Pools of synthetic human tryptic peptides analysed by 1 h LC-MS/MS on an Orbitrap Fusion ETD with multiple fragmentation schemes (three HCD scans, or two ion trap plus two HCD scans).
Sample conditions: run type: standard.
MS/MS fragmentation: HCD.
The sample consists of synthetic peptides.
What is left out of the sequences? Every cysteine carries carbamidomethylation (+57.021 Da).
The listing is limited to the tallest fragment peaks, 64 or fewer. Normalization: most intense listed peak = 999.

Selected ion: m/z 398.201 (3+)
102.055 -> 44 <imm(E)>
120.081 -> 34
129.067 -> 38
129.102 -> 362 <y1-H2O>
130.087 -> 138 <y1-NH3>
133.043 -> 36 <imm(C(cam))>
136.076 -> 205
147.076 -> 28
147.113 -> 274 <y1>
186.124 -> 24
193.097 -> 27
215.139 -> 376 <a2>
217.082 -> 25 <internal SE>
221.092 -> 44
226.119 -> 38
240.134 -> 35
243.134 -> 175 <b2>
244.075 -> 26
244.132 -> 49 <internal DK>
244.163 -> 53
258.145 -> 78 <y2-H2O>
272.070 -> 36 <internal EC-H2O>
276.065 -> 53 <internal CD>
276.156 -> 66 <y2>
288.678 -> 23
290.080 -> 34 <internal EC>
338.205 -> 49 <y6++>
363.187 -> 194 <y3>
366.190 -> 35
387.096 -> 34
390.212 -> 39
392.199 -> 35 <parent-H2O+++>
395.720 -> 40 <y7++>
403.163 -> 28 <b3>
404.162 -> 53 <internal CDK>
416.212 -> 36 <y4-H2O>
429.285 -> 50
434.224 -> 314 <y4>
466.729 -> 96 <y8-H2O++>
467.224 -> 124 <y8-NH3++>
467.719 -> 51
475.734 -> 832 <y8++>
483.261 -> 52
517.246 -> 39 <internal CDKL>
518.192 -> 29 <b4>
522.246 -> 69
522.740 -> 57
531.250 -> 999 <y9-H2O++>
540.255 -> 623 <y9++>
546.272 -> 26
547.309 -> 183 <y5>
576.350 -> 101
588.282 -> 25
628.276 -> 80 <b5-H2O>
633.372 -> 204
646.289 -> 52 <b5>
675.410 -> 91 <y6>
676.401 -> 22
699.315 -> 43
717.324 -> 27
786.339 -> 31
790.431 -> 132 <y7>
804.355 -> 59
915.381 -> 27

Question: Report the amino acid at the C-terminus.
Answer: The residue is lysine (K).

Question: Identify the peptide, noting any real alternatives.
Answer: LECDKLASEK, 0.99